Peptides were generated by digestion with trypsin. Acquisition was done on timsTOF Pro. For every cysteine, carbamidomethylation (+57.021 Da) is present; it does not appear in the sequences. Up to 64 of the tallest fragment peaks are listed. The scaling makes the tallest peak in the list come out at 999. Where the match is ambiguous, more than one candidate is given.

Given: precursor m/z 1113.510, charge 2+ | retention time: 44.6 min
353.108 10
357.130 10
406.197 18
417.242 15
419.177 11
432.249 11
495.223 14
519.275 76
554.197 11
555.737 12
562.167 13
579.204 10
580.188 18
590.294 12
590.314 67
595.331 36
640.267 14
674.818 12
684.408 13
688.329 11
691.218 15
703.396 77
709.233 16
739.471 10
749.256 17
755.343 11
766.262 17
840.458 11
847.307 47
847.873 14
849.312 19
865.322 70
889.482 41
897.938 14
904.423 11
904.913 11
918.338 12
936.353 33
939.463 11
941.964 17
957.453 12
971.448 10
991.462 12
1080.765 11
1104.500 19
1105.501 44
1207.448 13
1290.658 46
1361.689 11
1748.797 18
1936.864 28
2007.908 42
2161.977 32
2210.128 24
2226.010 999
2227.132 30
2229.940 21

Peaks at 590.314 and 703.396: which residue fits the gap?
Delta = 113.082; match: leucine or isoleucine (L/I) (residue mass 113.084).

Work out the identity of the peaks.
432.249 (y4+), 519.275 (y5+), 580.188 (b5+), 590.314 (y6+), 691.218 (b6-H2O+), 703.396 (y7+), 709.233 (b6+), 766.262 (b7+), 847.307 (b8-H2O+), 865.322 (b8+), 889.482 (y8+), 918.338 (b9-H2O+), 936.353 (b9+), 991.462 (y19++), 1104.500 (precursor-H2O++), 1290.658 (y12+), 1361.689 (y13+), 2226.010 (precursor+)

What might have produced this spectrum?
  EDTSM[Oxidation]EGVAGCALWLASDLGK: 0.99

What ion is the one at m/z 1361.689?
The peak at m/z 1361.689 comes from y13+, that is, the last 13 residues (AGCALWLASDLGK), charge 1+.

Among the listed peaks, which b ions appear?
b5, b6, b7, b8 and b9.

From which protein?
Enoyl-[acyl-carrier-protein] reductase [NADH] (fabI, A0A0H3CEH0), residues 227 to 247.

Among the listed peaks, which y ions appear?
y4, y5, y6, y7, y8, y12, y13 and y19.